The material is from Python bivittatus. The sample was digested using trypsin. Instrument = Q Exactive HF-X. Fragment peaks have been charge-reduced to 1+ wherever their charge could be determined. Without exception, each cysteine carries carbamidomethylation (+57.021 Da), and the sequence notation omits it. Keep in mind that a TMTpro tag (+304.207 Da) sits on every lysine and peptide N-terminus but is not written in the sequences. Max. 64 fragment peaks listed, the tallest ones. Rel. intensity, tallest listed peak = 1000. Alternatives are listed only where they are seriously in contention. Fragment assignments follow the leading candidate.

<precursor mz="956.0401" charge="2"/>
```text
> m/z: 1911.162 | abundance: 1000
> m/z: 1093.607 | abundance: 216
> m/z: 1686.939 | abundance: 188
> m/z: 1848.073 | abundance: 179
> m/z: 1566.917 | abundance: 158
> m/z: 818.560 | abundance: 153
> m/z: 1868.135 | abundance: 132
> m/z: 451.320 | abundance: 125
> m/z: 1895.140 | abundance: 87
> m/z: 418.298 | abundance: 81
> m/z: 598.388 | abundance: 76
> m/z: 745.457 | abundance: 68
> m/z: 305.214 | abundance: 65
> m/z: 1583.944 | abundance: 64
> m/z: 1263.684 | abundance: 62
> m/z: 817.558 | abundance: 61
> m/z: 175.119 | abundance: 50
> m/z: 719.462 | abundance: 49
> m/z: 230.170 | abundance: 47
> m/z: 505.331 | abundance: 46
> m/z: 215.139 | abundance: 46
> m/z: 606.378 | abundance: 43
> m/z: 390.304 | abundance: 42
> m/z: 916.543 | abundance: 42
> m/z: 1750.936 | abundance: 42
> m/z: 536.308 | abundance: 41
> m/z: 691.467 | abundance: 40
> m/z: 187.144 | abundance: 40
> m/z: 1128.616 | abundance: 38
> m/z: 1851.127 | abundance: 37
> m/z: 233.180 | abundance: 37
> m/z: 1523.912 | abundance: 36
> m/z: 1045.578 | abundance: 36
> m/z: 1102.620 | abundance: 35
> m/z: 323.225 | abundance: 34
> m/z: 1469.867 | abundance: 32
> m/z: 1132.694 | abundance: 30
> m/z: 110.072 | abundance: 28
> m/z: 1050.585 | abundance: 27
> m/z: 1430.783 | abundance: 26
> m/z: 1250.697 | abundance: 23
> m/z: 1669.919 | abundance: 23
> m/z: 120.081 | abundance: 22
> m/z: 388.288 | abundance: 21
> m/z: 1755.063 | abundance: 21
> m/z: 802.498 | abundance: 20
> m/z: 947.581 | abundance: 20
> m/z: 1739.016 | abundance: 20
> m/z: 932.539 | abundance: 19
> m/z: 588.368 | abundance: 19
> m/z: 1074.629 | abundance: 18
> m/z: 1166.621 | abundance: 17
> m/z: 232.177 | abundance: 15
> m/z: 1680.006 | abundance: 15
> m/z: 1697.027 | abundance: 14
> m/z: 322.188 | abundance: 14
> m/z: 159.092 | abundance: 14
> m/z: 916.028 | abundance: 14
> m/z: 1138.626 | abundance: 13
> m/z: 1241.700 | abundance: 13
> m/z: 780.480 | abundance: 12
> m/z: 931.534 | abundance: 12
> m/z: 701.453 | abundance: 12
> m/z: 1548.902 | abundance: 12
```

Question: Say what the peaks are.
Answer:
451.320,y1 +K
598.388,y2 +F
745.457,y3 +F
931.534,y4 +W
1045.578,y5 +N
418.298,b1 +L
505.331,b2 +S
606.378,b3 +T
719.462,b4 +I
1166.621,b7 +M[+15.9949]NW
1128.616,y6-CH4SO
1241.700,y7-CH4SO
588.368,b3-H2O
701.453,b4-H2O
802.498,b5-CH4SO
916.543,b6-CH4SO
1102.620,b7-CH4SO
390.304,a1
691.467,a4
1138.626,a7
120.081,immonium F
159.092,immonium W
305.214,cleaved tag

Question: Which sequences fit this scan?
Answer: LSTIM[+15.9949]NWFFK (99%)

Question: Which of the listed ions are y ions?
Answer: y1, y2, y3, y4 and y5.